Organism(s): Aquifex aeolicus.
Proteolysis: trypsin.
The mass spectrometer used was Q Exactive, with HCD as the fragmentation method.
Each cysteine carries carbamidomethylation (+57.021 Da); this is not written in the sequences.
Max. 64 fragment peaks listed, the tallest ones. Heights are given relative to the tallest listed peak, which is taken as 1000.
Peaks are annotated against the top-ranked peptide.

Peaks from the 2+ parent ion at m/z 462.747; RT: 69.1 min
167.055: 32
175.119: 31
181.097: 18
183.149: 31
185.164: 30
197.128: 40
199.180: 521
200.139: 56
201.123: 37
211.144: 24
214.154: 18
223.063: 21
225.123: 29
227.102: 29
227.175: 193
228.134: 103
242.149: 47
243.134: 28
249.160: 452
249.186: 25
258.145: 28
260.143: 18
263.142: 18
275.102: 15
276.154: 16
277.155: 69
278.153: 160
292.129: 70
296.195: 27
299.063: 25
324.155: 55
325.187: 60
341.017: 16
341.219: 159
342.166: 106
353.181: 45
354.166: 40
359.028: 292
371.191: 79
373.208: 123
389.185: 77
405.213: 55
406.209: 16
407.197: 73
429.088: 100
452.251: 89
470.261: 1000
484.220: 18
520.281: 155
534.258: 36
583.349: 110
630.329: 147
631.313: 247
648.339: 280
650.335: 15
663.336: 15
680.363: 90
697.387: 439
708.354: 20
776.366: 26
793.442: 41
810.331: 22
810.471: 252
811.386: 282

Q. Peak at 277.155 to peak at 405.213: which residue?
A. Observed difference: 128.058. Matching residue: glutamine (Q). Residue mass: 128.059.

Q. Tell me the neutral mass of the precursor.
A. Evaluating 2 × (m/z − 1.00728) gives 923.479 Da.

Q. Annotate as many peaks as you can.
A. 278.15 is y2, 407.20 is y3, 520.28 is y4, 648.34 is y5, 406.21 is y6(2+), 277.16 is b2, 405.21 is b3, 260.14 is y2-H2O, 389.19 is y3-H2O, 630.33 is y5-H2O, 631.31 is y5-NH3, 249.16 is a2, 353.18 is int(QLE-H2O), 371.19 is int(QLE), 534.26 is int(YQLE)

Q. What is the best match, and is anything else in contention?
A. LYQLEMK - 99%
Likely interfering peptide: ILNLPPEK (2+, m/z 462.28): 227.18 is b2, 276.15 is y2, 341.22 is b3, 373.21 is y3, 470.26 is y4, 583.35 is y5, 697.39 is y6, 810.47 is y7